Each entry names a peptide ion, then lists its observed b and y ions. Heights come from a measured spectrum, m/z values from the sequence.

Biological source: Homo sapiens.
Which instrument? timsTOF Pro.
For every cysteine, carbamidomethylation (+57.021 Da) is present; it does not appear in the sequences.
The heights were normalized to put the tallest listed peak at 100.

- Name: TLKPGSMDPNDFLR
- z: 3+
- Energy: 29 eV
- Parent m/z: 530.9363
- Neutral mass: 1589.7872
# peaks
288.203   55 y2
435.271   64 y3
550.298   78 y4
584.340   72 b6
664.341   53 y5
688.835   60 y12++
761.394   100 y6
830.408   32 b8
876.421   68 y7
1248.568   58 y11

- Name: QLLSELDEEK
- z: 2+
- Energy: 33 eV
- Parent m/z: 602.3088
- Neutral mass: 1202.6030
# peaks
276.155   47 y2
355.234   53 b3
520.225   50 y4
633.309   59 y5
762.352   100 y6
849.384   82 y7
962.468   89 y8
1057.505   45 b9
1075.552   45 y9

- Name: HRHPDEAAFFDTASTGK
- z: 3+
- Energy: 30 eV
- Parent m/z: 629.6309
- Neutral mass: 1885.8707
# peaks
322.157   54 b5++
422.196   100 b7++
457.715   71 b8++
487.235   46 y9++
643.306   35 b5
680.307   27 y13++
826.394   54 y8
1044.500   45 y10
1061.491   9 b9

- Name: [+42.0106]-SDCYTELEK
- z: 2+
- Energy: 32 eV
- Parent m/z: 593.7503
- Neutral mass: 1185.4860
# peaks
389.239   36 y3
518.282   12 y4
619.330   100 y5
782.393   40 y6
942.424   15 y7
1057.451   17 y8

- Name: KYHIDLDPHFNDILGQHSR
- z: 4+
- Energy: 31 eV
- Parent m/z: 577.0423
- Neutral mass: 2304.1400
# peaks
292.166   20 b2
349.191   100 y6++
399.210   28 y3
405.733   58 y7++
542.309   36 b4
584.290   45 y5
593.802   41 y10++
657.336   37 b5
662.331   46 y11++
697.374   46 y6
710.858   48 y12++
748.352   40 b12++
810.458   30 y7
885.446   33 b7
1022.505   22 b17++
1039.528   25 y9
1186.596   40 y10

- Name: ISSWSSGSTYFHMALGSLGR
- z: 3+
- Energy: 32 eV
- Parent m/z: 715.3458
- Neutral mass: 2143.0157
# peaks
288.155   49 b3
432.257   61 y4
489.278   60 y5
602.362   100 y6
626.319   73 y11++
648.299   54 b6
673.399   83 y7
720.359   40 y13++
748.869   49 y14++
792.385   81 y15++
804.440   51 y8
828.380   12 b15++
835.901   80 y16++
900.406   43 b17++
928.941   45 y17++
941.499   47 y9
972.457   40 y18++
1015.973   49 y19++
1088.567   58 y10
1251.630   32 y11

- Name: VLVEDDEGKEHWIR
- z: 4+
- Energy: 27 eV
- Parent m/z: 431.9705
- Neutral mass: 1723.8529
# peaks
288.203   51 y2
474.282   69 y3
527.775   77 y8++
585.289   78 y9++
611.341   46 y4
642.802   68 y10++
707.323   91 y11++
740.384   100 y5
868.479   62 y6
925.500   37 y7
1054.543   50 y8
1169.570   45 y9
1284.597   35 y10

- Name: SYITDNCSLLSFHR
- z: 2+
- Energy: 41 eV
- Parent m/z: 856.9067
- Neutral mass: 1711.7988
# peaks
364.187   63 b3
459.246   100 y3
546.278   83 y4
580.261   51 b5
659.362   66 y5
772.446   68 y6
859.478   34 y7
1019.509   27 y8
1133.552   42 y9
1248.579   25 y10
1349.627   41 y11

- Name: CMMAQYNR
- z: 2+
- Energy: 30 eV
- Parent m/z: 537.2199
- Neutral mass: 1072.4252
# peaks
292.078   42 b2
423.119   29 b3
452.225   73 y3
494.156   29 b4
580.284   42 y4
651.321   52 y5
782.361   100 y6
913.402   35 y7

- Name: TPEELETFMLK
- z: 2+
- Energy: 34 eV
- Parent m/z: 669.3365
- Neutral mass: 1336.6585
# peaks
260.197   72 y2
457.193   75 b4
639.353   8 y5
699.320   83 b6
768.396   77 y6
800.367   45 b7
881.480   100 y7
1010.523   9 y8
1139.565   43 y9
1236.618   79 y10

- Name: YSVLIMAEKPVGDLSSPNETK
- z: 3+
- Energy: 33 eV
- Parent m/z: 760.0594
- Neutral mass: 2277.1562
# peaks
350.171   59 b3
377.203   53 y3
463.255   64 b4
576.339   29 b5
588.299   32 y5
675.331   61 y6
762.363   6 y7
786.399   40 y15++
802.424   59 b15++
851.919   55 y16++
907.459   80 b8
908.461   50 y17++
965.004   100 y18++
1014.538   53 y19++
1047.495   79 y10
1058.054   55 y20++
1066.533   60 b20++
1146.564   55 y11
1243.616   60 y12